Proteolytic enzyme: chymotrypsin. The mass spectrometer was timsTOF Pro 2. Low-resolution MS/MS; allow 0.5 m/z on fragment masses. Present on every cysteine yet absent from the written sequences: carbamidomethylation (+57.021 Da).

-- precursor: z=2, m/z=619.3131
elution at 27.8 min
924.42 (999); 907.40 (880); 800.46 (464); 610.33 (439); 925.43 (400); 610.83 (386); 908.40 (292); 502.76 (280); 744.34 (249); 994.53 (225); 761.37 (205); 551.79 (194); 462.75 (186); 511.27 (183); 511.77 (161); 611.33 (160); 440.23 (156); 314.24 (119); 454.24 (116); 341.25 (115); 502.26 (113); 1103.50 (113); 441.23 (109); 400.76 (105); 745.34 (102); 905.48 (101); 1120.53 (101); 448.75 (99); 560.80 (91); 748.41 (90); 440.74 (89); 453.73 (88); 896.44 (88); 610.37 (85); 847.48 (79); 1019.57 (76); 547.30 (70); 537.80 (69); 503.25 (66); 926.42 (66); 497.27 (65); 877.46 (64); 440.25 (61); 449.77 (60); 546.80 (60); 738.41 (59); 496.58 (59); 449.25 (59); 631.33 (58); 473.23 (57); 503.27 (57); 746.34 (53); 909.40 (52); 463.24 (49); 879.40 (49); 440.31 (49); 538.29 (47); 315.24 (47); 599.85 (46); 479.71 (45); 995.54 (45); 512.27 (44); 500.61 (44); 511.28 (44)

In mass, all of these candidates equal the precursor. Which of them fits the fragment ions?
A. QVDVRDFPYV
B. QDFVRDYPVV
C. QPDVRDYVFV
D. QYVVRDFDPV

Option: B; peptide: QDFVRDYPVV. Ion types: b and y; matched: 3 for A, 10 for B, 5 for C and 8 for D.

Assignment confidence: 99%
Marked peaks:
* 924.42 = b7
* 907.40 = b7-17
* 610.33 = precursor-18^2+
* 925.43 = b7 isotope
* 908.40 = b7-17 isotope
* 744.34 = b6-17
* 994.53 = y8
* 761.37 = b6
* 462.75 = b7^2+
* 511.27 = b8^2+
* 314.24 = y3
* 1103.50 = b9-17
* 745.34 = b6-17 isotope
* 1120.53 = b9
* 560.80 = b9^2+
* 748.41 = y6
* 896.44 = a7
* 847.48 = y7
* 473.23 = b4-17
* 995.54 = y8 isotope